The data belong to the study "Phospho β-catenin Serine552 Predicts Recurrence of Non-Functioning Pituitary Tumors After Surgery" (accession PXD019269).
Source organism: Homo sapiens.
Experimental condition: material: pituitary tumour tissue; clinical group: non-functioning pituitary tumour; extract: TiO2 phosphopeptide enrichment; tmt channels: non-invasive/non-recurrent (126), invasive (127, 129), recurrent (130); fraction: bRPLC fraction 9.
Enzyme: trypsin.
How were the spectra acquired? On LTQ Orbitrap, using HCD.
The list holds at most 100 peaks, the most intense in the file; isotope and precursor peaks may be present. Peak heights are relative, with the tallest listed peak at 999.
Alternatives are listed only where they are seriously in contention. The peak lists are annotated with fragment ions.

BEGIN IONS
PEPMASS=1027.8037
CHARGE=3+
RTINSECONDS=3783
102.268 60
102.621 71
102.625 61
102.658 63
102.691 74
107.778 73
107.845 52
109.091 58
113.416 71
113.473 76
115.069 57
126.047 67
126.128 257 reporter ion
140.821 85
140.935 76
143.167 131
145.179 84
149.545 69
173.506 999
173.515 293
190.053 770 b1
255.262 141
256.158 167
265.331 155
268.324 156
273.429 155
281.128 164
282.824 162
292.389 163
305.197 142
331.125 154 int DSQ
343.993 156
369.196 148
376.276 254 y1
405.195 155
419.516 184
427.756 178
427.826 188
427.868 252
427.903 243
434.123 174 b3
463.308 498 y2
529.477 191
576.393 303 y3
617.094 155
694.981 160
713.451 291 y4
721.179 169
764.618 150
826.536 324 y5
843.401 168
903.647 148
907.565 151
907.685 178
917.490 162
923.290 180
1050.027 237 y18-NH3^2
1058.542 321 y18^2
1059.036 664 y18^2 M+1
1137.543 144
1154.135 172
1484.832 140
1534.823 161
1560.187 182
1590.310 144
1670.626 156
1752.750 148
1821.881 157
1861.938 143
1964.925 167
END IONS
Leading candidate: [Acetyl]-M[Oxidation]EDSQETSPSSNNSSEELSSALHLSK[TMT6plex]
Certainty: very likely
PTMs: acetylation on the N-terminus, oxidation on M1 and a TMT 6/10/11-plex tag on K26
Monoisotopic mass: 3080.3931 Da
Mass error: -1.2 ppm
Explained intensity: 32%
Source protein: N-terminal EF-hand calcium-binding protein 1 (NECAB1, Q8N987)
Protein positions: 1-26
Species: Homo sapiens
Observed mass: 3080.389 Da
Stretches of unproven order: E2-D3, S4-S8, P9-A21